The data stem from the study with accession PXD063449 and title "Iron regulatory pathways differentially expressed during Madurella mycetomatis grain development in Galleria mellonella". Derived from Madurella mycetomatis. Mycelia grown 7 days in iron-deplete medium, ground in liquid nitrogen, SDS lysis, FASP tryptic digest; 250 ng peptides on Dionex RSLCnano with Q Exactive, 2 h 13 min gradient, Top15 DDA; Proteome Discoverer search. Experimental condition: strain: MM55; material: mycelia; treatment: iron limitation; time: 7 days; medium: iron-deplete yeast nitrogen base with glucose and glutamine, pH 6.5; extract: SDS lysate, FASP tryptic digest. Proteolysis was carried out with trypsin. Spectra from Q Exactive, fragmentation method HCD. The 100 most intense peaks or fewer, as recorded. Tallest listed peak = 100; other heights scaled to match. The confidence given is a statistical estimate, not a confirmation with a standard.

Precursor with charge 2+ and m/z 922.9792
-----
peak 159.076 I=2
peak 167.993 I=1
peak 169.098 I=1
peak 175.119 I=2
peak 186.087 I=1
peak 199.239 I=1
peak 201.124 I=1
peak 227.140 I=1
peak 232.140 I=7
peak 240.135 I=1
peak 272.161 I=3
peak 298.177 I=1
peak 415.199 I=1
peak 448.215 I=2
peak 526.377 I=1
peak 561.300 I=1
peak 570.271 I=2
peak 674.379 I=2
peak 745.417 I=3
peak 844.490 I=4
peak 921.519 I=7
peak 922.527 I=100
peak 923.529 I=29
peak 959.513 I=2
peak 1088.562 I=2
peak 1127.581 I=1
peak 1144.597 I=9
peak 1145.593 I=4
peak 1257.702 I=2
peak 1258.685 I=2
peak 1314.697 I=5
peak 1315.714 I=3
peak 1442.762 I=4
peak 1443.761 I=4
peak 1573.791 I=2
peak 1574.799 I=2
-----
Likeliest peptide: SAIMGAGLGQDVALITDGR, firm
Calculated monoisotopic mass: 1843.9462 Da; Intensity explained: 28%; Bond coverage: 13 of 18; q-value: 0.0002; From protein: dihydroxy-acid dehydratase (MMYC01_201742, A0A175WD94); Species: Madurella mycetomatis; Observed mass: 1843.944 Da; Cleavage: one end was not made by the enzyme; Residues whose order the peaks leave open: S1-A2, G5-A6, G7-L8, G9-Q10, T16-D17
Identified fragments: 159.08 -> b2 | 175.12 -> y1 | 186.09 -> internal-GQ | 232.14 -> y2 | 272.16 -> b3 | 448.22 -> y4 | 561.30 -> y5 | 570.27 -> b7-H2O | 674.38 -> y6 | 745.42 -> y7 | 844.49 -> y8 | 959.51 -> y9 | 1127.58 -> y11-NH3 | 1144.60 -> y11 | 1145.59 -> y11 13C | 1314.70 -> y13 | 1442.76 -> y15 | 1443.76 -> y15 13C | 1573.79 -> y16 | 1574.80 -> y16 13C